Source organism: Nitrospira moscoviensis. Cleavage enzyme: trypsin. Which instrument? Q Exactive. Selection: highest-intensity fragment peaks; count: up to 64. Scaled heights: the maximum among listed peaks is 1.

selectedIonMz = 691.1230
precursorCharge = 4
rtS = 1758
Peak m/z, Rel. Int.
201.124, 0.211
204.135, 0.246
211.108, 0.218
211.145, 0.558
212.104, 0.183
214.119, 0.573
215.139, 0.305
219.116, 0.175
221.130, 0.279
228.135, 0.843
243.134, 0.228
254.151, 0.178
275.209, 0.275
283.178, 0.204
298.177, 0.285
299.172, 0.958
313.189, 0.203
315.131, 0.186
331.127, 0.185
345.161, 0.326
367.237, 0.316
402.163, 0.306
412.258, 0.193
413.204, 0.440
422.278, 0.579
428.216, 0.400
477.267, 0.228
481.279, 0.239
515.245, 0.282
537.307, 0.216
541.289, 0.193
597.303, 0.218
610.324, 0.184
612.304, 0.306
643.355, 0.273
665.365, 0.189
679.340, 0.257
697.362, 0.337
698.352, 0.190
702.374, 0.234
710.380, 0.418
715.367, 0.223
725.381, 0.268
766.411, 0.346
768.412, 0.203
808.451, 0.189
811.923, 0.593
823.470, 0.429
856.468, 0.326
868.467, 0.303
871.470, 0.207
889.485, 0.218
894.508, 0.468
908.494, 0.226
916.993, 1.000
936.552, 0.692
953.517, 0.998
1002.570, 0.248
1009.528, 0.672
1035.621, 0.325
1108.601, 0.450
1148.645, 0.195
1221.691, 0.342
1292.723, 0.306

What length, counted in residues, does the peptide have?
Number of residues: 25.

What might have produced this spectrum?
INALESSLTPLSDQALVDKTQDFKK 99%

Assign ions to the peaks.
275.21,y2
422.28,y3
537.31,y4
665.37,y5
766.41,y6
894.51,y7
1009.53,y8
1108.60,y9
1221.69,y10
1292.72,y11
768.41,y13^2
811.92,y14^2
868.47,y15^2
916.99,y16^2
228.14,b2
299.17,b3
412.26,b4
715.37,b7
702.37,y12-17^2
211.11,b2-17
610.32,b6-18
697.36,b7-18
201.12,int SL
211.15,int PL
215.14,int LT
243.13,int LE
298.18,int PLS
313.19,int QAL
315.13,int DQA
331.13,int SDQ
402.16,int SDQA
413.20,int PLSD
428.22,int NALE
612.30,int PLSDQA